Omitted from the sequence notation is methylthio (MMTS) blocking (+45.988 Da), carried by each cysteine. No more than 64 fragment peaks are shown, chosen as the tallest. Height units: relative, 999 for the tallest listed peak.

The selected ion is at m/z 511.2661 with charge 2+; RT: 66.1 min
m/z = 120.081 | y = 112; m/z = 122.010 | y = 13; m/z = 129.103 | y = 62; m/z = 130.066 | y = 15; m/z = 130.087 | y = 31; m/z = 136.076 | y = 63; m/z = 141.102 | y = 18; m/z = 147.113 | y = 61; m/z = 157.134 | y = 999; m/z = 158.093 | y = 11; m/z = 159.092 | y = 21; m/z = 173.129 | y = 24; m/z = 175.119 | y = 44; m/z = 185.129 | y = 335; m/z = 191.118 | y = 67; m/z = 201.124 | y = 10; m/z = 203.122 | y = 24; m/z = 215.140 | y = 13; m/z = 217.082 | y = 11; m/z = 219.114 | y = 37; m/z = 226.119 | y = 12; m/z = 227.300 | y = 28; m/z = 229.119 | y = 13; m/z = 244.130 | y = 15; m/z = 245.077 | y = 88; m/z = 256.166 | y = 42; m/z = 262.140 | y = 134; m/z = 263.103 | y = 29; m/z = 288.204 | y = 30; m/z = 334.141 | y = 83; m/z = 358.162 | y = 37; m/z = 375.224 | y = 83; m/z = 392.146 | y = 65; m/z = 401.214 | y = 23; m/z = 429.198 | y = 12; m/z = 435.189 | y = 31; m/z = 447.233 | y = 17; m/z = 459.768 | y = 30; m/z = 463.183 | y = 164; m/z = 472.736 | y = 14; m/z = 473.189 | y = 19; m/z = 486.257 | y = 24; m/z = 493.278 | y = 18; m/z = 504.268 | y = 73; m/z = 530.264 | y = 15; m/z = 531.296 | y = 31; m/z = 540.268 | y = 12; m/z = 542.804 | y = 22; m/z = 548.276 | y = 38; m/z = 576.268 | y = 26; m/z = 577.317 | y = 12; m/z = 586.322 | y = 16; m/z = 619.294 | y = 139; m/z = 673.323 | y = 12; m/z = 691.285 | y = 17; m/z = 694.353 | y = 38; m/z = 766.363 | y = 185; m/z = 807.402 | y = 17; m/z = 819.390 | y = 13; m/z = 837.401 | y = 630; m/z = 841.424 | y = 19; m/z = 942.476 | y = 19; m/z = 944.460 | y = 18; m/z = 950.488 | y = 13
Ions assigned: 157.134: a2 | 837.401: y7 | 185.129: b2 | 766.363: y6 | 463.183: internal AFDE | 619.294: y5 | 262.140: y2 | 120.081: imm(F) | 245.077: internal DE | 375.224: y3 | 334.141: internal AFD | 504.268: y4 | 191.118: internal AF-CO | 392.146: internal FDE | 129.103: y1-H2O | 147.113: y1 | 256.166: b3 | 219.114: internal AF | 358.162: internal DEI | 130.087: y1-NH3 | 263.103: internal FD | 486.257: y4-H2O | 473.189: internal DEID | 244.130: y2-H2O | 950.488: y8 | 229.119: internal ID | 819.390: y7-H2O | 217.082: internal DE-CO | 201.124: internal ID-CO
Rank 1: AIAFDEIDK
Assignment confidence: firm
Mods: none; Molecular formula: C46H72N10O16; Share of listed intensity explained: 82%; Neutral mass: 1020.518 Da; Residues whose order the peaks leave open: none

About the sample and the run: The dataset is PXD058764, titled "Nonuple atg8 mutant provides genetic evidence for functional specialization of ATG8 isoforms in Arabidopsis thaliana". The analysed material came from Arabidopsis thaliana. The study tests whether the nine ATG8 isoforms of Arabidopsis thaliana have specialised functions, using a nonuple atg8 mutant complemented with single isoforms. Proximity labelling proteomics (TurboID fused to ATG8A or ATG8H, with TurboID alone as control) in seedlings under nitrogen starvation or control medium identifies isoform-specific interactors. Recorded for this sample: strain: Col-0; material: seedlings, 7-day-old; extract: streptavidin pull-down of biotinylated proteins, on-bead trypsin digest. Digestion: trypsin. Instrument used: Orbitrap Exploris 480. Fragmentation used: HCD.